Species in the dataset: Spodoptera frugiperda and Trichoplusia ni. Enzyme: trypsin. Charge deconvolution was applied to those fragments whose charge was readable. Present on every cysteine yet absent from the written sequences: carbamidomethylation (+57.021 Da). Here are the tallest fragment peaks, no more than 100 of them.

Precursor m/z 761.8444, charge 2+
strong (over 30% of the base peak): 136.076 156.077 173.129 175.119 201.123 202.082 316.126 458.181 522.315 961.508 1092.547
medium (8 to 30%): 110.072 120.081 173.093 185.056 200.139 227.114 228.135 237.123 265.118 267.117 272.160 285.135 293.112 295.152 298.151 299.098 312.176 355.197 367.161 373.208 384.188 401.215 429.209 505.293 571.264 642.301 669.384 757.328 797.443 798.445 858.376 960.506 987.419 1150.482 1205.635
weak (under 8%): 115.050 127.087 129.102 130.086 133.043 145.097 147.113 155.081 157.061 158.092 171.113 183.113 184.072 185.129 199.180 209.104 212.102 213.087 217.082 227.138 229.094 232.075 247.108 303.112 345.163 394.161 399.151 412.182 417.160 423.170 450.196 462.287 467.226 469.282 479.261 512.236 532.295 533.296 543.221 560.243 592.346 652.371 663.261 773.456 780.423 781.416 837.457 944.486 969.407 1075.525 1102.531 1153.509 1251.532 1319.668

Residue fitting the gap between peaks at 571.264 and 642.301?
Gap: 71.037 | Match: alanine (A) | Residue mass: 71.037

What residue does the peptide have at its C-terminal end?
Histidine [H].

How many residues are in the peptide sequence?
Its length is 14 residues.

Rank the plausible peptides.
SLATYETDAICAAH
Estimated probability: 0.99
Alternatives: nothing close

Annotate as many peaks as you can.
173.129 a2 | 201.123 b2 | 156.077 y1 | 136.076 Y immonium | 458.181 y4 | 110.072 H immonium | 272.160 b3 | 227.114 y2 | 858.376 y8 | 355.197 b4-H2O | 987.419 y9 | 298.151 y3 | 642.301 y6 | 757.328 y7 | 373.208 b4 | 571.264 y5 | 1150.482 y10 | 303.112 int CAA | 394.161 int TYE | 969.407 y9-H2O | 1251.532 y11 | 183.113 b2-H2O | 209.104 y2-H2O | 417.160 int ETDA | 133.043 C(cam) immonium

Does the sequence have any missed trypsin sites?
The peptide contains none.